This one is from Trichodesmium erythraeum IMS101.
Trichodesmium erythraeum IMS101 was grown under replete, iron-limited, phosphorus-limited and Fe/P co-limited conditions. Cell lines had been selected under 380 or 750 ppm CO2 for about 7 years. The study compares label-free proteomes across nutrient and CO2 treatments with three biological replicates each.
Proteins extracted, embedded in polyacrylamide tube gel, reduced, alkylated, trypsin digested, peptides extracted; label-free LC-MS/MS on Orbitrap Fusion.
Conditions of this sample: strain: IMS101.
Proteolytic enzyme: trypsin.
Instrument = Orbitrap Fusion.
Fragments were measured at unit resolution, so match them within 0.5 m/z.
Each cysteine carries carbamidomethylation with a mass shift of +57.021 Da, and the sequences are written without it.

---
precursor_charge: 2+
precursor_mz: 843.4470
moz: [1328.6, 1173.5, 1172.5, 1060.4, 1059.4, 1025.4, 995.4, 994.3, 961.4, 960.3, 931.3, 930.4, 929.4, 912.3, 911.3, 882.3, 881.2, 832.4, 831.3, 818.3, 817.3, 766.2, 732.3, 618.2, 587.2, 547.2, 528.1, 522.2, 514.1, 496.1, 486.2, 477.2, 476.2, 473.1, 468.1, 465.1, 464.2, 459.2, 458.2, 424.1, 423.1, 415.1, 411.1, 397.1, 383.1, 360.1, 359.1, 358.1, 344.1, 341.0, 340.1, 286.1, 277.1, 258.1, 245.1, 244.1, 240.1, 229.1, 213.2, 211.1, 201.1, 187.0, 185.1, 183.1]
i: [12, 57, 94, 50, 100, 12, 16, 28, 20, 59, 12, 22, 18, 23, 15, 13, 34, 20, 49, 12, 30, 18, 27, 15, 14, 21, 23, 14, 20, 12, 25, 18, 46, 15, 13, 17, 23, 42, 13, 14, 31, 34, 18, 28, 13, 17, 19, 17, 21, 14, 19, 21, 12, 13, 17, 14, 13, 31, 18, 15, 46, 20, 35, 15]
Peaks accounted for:
m/z 476.2: y4
m/z 547.2: y5 +A
m/z 618.2: y6 +A
m/z 732.3: y7 +N
m/z 831.3: y8 +V
m/z 960.3: y9 +E
m/z 1059.4: y10 +V
m/z 1172.5: y11 +I
m/z 1328.6: y13 +GV
m/z 229.1: b2 +EV
m/z 358.1: b3 +E
m/z 415.1: b4 +G
m/z 514.1: b5 +V
m/z 458.2: y4-H2O
m/z 211.1: b2-H2O
m/z 340.1: b3-H2O
m/z 397.1: b4-H2O
m/z 496.1: b5-H2O
m/z 201.1: a2
m/z 486.2: a5
m/z 477.2: y4 iso1
m/z 832.4: y8 iso1
m/z 961.4: y9 iso1
m/z 1060.4: y10 iso1
m/z 1173.5: y11 iso1
Shortlist:
1. EVEGVIVEVNAAPGFR (high, 99%)
Calculated mass: 1684.8784 Da; Share of listed intensity explained: 53%; Bonds covered: 11 of 15; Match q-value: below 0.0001; Protein's organism: Trichodesmium erythraeum; Observed mass: 1684.879 Da